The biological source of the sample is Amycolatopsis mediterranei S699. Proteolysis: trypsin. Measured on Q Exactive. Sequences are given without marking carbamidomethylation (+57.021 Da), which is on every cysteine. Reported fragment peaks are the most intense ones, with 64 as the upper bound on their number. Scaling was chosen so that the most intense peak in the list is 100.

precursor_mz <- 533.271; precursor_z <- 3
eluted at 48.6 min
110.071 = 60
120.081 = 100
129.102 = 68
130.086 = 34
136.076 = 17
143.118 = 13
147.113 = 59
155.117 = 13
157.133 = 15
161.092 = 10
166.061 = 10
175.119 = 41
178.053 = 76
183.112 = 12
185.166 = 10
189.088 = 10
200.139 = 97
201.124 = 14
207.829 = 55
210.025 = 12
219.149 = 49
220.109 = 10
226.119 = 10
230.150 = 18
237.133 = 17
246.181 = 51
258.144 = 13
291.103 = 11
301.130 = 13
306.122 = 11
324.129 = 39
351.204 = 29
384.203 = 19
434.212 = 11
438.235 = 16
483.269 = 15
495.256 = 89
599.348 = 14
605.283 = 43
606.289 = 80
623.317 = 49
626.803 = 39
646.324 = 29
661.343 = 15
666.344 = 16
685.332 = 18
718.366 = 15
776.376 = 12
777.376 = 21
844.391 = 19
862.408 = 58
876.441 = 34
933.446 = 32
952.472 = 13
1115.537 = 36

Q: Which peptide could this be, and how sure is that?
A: {"VFVHYSEIQGSGFK": "near certain"}

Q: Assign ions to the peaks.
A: imm(H) 110.071 | imm(F) 120.081 | y1-H2O 129.102 | y1-NH3 130.086 | imm(Y) 136.076 | y1 147.113 | a2 219.149 | internal VH 237.133 | internal HY 301.130 | y3 351.204 | internal FVH 384.203 | y4 438.235 | b4 483.269 | y5 495.256 | y6-NH3 606.289 | y6 623.317 | y11++ 626.803 | b7-H2O 844.391 | b7 862.408 | y9 952.472 | y10 1115.537

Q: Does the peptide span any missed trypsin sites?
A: Missed cleavages: none.

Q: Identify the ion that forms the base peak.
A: The signal at m/z 120.081 corresponds to imm(F), namely the immonium ion of phenylalanine.

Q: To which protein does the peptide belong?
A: Cold shock protein CspA (RAM_23000, A0A9R0U9V4), residues 27 to 40.